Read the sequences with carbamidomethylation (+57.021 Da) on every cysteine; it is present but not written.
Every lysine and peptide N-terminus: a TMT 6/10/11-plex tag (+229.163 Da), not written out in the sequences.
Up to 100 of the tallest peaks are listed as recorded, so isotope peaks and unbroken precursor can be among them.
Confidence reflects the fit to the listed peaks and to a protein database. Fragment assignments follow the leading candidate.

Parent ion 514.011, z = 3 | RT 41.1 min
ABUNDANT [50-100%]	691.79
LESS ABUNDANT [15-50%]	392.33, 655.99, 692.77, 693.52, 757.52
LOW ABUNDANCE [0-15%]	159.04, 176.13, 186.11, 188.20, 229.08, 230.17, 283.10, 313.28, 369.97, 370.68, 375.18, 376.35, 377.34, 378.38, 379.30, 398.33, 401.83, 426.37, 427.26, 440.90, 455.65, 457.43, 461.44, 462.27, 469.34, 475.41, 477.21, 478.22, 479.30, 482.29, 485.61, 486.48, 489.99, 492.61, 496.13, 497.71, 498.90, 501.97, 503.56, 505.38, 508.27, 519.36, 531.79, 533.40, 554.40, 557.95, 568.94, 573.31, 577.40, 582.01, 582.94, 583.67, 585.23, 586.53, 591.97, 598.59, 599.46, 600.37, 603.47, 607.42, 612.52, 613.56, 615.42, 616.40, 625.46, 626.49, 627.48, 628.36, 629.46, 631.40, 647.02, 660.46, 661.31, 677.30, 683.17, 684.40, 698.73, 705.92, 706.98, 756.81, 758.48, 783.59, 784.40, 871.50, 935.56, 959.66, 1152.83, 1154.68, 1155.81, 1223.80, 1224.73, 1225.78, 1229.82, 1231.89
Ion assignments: 376.35 y(1) +K | 475.41 y(2) +V | 603.47 y(3) +Q | 660.46 y(4) +G | 757.52 y(5) +P | 557.95 y(6)²⁺ +K | 607.42 y(7)²⁺ +V | 426.37 b(2) +PV | 783.59 b(3) +K | 392.33 b(3)²⁺ | 469.34 b(5)²⁺ +PG | 533.40 b(6)²⁺ +Q | 582.94 b(7)²⁺ +V | 398.33 a(2) | 508.27 parent-H2O³⁺ | 377.34 y(1) M+1 | 427.26 b(2) M+1 | 661.31 y(4) M+1 | 758.48 y(5) M+1 | 784.40 b(3) M+1
Possible identities:
1. PVKPGQVK	99%
Order not fixed by the main ion series: none

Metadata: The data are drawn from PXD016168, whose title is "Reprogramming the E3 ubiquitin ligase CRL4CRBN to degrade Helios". The sample was obtained from Homo sapiens. Experimental condition: run type: fraction series; strain: Jurkat; material: cells; health: T-cell acute lymphoblastic leukemia cell line; time: 4 hours; tmt channels: vehicle (DMSO) x3, ALV1 1 µM, ALV2 1 µM; fraction: 14. Digested with trypsin. Mass spectrometer: Orbitrap Fusion Lumos. Fragmentation method: CID. Fragment tolerance: 0.5 m/z.